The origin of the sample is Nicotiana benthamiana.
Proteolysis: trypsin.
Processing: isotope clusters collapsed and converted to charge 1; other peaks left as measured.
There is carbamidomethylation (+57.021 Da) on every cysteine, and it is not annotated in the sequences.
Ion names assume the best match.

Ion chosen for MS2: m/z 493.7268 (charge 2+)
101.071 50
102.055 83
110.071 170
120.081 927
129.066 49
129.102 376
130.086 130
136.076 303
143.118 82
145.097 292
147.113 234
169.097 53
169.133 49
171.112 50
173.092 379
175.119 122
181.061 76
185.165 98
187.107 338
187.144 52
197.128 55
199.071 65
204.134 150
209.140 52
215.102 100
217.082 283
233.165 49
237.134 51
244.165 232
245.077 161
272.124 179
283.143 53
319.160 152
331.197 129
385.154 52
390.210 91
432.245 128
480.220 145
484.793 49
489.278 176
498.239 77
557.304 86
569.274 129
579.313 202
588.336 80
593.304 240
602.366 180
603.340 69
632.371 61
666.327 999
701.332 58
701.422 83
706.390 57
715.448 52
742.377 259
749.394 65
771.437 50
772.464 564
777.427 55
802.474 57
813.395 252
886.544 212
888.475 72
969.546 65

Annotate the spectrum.
147.113 y1 | 204.134 y2 | 319.160 y3 | 432.245 y4 | 579.313 y5 | 742.377 y6 | 245.077 b2 | 129.102 y1-H2O | 130.086 y1-NH3 | 187.107 y2-NH3 | 217.082 a2 | 102.055 imm(E) | 120.081 imm(F) | 136.076 imm(Y)

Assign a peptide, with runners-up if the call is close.
DEYFLDGK - 99%

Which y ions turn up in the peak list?
y1, y2, y3, y4, y5 and y6.

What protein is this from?
Structural maintenance of chromosomes protein (LOC104247532, A0A1U7YCM6, Nicotiana sylvestris), residues 107 to 114; number of other genes with the same peptide: 3.

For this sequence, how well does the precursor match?
Calculated m/z 493.7269 implies an error of -0.2 ppm.

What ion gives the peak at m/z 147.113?
m/z 147.113: y1, the last residue (K), charge 1+.